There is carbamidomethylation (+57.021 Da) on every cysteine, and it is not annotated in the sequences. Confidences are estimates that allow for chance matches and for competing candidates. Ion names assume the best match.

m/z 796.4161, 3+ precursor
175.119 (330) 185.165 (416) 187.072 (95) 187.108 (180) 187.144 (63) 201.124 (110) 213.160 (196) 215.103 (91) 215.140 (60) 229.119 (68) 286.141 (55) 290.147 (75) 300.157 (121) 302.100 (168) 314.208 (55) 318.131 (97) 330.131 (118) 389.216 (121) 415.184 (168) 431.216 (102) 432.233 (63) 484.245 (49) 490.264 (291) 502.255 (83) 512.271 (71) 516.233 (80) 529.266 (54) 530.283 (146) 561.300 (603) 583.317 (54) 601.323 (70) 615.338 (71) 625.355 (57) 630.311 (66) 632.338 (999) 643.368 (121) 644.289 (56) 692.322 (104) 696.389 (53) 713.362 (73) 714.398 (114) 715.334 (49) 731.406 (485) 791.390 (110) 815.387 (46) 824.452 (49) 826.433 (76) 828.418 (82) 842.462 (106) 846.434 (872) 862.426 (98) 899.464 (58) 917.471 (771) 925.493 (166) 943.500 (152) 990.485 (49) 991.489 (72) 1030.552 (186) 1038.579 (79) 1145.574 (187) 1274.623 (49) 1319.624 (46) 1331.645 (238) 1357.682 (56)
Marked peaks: {"175.119": "y1+ +R", "290.147": "y2+ +D", "389.216": "y3+ +V", "490.264": "y4+ +T", "561.300": "y5+ +A", "632.338": "y6+ +A", "731.406": "y7+ +V", "846.434": "y8+ +D", "917.471": "y9+ +A", "1030.552": "y10+ +L", "1145.574": "y11+ +D", "1274.623": "y12+ +E", "1331.645": "y13+ +G", "213.160": "b2+ +VI", "314.208": "b3+ +T", "530.283": "b5+ +TD", "643.368": "b6+ +L", "714.398": "b7+ +A", "842.462": "b8+ +Q", "1357.682": "b13+", "828.418": "y8-H2O+", "899.464": "y9-H2O+", "512.271": "b5-H2O+", "625.355": "b6-H2O+", "696.389": "b7-H2O+", "824.452": "b8-H2O+", "925.493": "b9-H2O+", "1038.579": "b10-H2O+", "185.165": "a2+", "187.072": "internal GE", "187.144": "internal IT-CO", "201.124": "internal TV", "215.140": "internal IT", "229.119": "internal DL", "286.141": "internal ADV", "300.157": "internal DLA", "302.100": "internal GED", "318.131": "internal TTD", "415.184": "internal LGED", "431.216": "internal ITTD"}
Top candidate: VITTDLAQTLGEDLADVAATVDR
Reliability: 99%
Chemical formula: C101H171N27O39
Calculated mass: 2386.2227 Da
Mass error: +1.6 ppm
Matched intensity: 81%
Bonds covered: 19 of 22
Protein: Conserved protein (Rv1126c, O06578)
Position in protein: 16-38
Taxon: Mycobacterium tuberculosis
Apparently also in the isolation window: DVDAPLETQVADAAQAVMEAWR, 3+, precursor 796.05. Ions: b2+ 215.103, b3+ 330.131, y3+ 432.233, y5+ 692.322, y6+ 791.390, y7+ 862.426, y8+ 990.485

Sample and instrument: Sample: Mycobacterium tuberculosis H37Rv. enzyme=trypsin. Data were collected on Orbitrap Eclipse.